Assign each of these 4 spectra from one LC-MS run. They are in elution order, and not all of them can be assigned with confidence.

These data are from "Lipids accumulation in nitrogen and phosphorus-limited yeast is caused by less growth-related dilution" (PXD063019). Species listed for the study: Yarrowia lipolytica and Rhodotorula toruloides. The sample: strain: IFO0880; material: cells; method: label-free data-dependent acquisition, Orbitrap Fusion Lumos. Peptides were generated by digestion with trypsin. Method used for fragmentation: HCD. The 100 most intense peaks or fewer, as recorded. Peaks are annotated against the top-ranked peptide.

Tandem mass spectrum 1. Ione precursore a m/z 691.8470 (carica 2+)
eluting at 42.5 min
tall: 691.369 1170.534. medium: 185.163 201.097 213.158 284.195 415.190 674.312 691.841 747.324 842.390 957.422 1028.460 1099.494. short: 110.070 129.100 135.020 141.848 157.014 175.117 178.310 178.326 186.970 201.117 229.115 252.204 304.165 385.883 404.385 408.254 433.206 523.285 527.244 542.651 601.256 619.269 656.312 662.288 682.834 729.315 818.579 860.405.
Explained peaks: y1 at 175.12, a2 at 185.16, b2 at 213.16, b3 at 284.20, b5-H2O at 408.25, y3-H2O at 415.19, y3 at 433.21, b6 at 523.29, y5-H2O at 601.26, y5 at 619.27, p-H2O^2 at 682.83, p^2 at 691.84, y6-H2O at 729.32, y6 at 747.32, y7-H2O at 842.39, y7 at 860.41, y8 at 957.42, y9 at 1028.46, y10 at 1099.49, y11 at 1170.53
Sequence: VLAAAD[Dehydrated]IQADEER
P(correct): 75%
Other candidates: VLAAADIQAD[Dehydrated]EER [5%]

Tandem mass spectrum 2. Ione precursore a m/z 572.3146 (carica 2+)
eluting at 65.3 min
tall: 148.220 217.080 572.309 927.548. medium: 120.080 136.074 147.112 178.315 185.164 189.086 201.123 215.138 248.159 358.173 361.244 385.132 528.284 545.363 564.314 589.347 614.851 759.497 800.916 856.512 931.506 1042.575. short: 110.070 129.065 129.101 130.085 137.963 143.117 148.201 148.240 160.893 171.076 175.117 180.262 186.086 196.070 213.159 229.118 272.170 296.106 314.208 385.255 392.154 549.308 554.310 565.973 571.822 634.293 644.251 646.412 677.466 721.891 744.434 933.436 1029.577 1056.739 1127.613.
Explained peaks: y1-H2O at 129.10, y1-NH3 at 130.09, y1 at 147.11, a2 at 189.09, b2 at 217.08, y2 at 248.16, y3 at 361.24, b4 at 385.13, y5 at 545.36, y6 at 646.41, y7 at 759.50, y8 at 856.51, y9 at 927.55, y10 at 1042.58
Sequence: TDAD[Dehydrated]LTAIITK
P(correct): 90%
Other candidates: none in contention
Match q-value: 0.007

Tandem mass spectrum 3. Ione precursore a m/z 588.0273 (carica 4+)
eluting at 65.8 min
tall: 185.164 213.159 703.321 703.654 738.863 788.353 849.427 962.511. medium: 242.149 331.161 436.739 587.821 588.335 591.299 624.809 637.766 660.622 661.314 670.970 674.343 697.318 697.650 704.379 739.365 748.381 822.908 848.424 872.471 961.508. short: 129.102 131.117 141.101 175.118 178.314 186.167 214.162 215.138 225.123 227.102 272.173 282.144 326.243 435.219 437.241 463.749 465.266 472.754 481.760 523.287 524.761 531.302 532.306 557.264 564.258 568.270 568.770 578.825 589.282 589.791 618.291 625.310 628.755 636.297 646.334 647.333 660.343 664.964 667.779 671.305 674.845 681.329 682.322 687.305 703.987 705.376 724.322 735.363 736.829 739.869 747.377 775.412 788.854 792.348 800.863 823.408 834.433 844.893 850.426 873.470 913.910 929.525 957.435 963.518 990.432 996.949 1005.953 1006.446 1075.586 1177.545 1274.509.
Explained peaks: y1-H2O at 129.10, b2-NH3 at 225.12, b2 at 242.15, y6^2 at 331.16, y4 at 435.22, b5 at 523.29, y5 at 564.26, y11-H2O^2 at 628.76, y11^2 at 637.77, y6 at 661.31, y12^2 at 687.31, y13^2 at 736.83, y14-NH3^2 at 792.35, y14^2 at 800.86, y16^2 at 913.91, y17^2 at 957.44, y18-H2O^2 at 996.95, y18^2 at 1005.95, y18^2 iso1 at 1006.45, b10 at 1075.59, y11 at 1274.51
Sequence: IQPPSPEQVVPYSDLPESSNK with a calcium ion in place of two protons (+37.947 Da) (unlocalised)
P(correct): 90%
Other candidates: none in contention

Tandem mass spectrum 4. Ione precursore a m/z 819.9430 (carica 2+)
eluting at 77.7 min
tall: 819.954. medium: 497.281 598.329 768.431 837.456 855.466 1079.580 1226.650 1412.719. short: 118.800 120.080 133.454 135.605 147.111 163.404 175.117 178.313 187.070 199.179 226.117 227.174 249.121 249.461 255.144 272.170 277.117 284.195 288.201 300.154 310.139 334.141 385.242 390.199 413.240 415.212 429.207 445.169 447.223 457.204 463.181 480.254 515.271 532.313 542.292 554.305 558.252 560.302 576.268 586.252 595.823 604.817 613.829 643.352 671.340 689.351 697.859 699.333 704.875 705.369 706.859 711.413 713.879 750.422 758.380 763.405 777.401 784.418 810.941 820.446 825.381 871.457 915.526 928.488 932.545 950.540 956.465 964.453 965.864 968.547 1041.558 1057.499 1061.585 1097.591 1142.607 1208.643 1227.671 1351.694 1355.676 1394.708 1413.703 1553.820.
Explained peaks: immonium F at 120.08, y1 at 175.12, GE internal at 187.07, a2 at 199.18, PQ internal at 226.12, b2 at 227.17, EF-CO internal at 249.12, y2-NH3 at 255.14, y2 at 272.17, EF internal at 277.12, b3 at 284.20, LGE internal at 300.15, GEF internal at 334.14, a4 at 385.24, FEL internal at 390.20, b4 at 413.24, LGEF internal at 447.22, GEFE internal at 463.18, y4-NH3 at 480.25, y4 at 497.28, a5 at 532.31, b5-H2O at 542.29, b5 at 560.30, y5 at 598.33, y11-H2O^2 at 604.82, y11^2 at 613.83, b6-H2O at 671.34, b6 at 689.35, y13-H2O^2 at 697.86, y13^2 at 706.86, y6 at 711.41, y7-H2O at 750.42, y14^2 at 763.41, y7 at 768.43, b7-H2O at 784.42, p-H2O^2 at 810.94, y8 at 837.46, b8 at 871.46, b9 at 928.49, y9-H2O at 932.55, y9 at 950.54, b10 at 1041.56, y10-H2O at 1061.59, y10 at 1079.58, b11 at 1142.61, y11-H2O at 1208.64, y11 at 1226.65, y12 at 1355.68, y13-H2O at 1394.71, y13 at 1412.72
Sequence: LLGEFELS[Dehydrated]GITPQPR
P(correct): 50%
Other candidates: LLGEFE[Dehydrated]LSGITPQPR [35%]